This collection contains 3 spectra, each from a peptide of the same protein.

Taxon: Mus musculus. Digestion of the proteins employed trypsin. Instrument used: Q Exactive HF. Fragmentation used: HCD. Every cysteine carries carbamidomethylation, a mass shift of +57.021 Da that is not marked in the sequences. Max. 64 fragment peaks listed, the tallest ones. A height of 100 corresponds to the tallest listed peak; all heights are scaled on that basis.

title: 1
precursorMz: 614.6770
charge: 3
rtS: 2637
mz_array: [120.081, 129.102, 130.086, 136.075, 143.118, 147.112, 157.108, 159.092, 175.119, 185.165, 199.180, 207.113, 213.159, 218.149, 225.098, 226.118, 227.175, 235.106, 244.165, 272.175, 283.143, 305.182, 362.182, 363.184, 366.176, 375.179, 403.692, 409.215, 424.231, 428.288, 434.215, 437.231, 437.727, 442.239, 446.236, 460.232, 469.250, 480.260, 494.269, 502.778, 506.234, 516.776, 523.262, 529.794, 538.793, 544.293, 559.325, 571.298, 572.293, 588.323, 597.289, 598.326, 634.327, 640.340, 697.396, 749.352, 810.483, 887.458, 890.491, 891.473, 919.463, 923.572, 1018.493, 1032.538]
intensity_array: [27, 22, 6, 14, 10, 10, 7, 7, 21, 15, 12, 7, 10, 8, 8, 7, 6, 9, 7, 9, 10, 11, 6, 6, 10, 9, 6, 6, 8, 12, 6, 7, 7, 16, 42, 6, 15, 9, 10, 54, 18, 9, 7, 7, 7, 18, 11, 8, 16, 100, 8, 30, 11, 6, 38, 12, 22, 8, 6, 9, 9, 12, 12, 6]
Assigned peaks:
mz,ion
120.08,immonium F
129.10,y1-H2O+
130.09,y1-NH3+
147.11,y1+
218.15,y2+
305.18,y3+
366.18,b6-H2O++
375.18,b6++
403.69,b7++
424.23,y4-H2O+
442.24,y4+
460.23,b8++
506.23,b4+
516.78,b9++
598.33,y6+
634.33,b5+
697.40,y7+
749.35,b6+
810.48,y8+
919.46,b8+
923.57,y9+
1032.54,b9+
Proposed sequence: RFSDKDGLLIVGVHSAK 0.99

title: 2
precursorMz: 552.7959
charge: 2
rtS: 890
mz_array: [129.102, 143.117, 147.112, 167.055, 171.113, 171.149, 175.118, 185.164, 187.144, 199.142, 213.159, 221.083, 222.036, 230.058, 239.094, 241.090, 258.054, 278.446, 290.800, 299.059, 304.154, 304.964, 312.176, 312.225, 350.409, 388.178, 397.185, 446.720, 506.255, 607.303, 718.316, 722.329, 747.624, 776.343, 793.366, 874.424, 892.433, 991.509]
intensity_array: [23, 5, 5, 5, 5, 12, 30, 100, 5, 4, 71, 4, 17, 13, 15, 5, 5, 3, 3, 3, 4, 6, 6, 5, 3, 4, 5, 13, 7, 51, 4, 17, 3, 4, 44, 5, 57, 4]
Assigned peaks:
mz,ion
143.12,internal-VA-CO
171.11,internal-VA
171.15,internal-VV-CO
175.12,y1+
185.16,a2+
199.14,internal-VV
213.16,b2+
304.15,y5++
312.18,y2+
312.23,b3+
388.18,y7-H2O++
397.19,y7++
446.72,y8++
506.26,y4+
607.30,y5+
722.33,y6+
776.34,y7-NH3+
793.37,y7+
874.42,y8-H2O+
892.43,y8+
991.51,y9+
Proposed sequence: LVVADTGHHR 0.99

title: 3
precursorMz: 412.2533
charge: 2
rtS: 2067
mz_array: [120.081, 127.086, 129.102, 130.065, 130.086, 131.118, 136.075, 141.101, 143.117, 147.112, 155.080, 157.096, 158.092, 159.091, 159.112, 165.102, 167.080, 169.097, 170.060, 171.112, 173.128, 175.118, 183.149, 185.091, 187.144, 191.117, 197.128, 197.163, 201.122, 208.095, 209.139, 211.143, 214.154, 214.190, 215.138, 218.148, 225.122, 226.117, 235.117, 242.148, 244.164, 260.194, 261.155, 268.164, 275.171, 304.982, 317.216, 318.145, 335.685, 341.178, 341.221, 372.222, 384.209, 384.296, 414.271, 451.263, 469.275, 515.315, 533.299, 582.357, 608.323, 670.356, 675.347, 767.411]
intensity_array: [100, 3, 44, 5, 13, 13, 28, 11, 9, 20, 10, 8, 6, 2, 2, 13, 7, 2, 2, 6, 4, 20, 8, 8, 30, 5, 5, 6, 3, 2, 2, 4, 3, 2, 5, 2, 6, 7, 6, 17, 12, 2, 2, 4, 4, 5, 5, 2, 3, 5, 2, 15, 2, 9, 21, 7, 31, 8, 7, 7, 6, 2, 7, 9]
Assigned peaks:
mz,ion
129.10,y1-H2O+
130.09,y1-NH3+
147.11,y1+
201.12,y2-NH3+
214.15,a2+
218.15,y2+
225.12,b2-NH3+
242.15,b2+
275.17,y3+
372.22,y4+
469.28,y5+
582.36,y6+
Proposed sequence: LQLPPGAK 0.99
Probably mixed in: FCTPGLK [z=2] - y2+ 260.19, y3+ 317.22, y4+ 414.27, y5+ 515.32, y6+ 675.35

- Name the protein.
  NHL repeat-containing protein 2 (Nhlrc2, Q8BZW8).

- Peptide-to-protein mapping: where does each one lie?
  RFSDKDGLLIVGVHSAK (106-122), LVVADTGHHR (238-247), LQLPPGAK (619-626).

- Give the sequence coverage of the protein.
  Out of 725 residues, 35; that is 5%.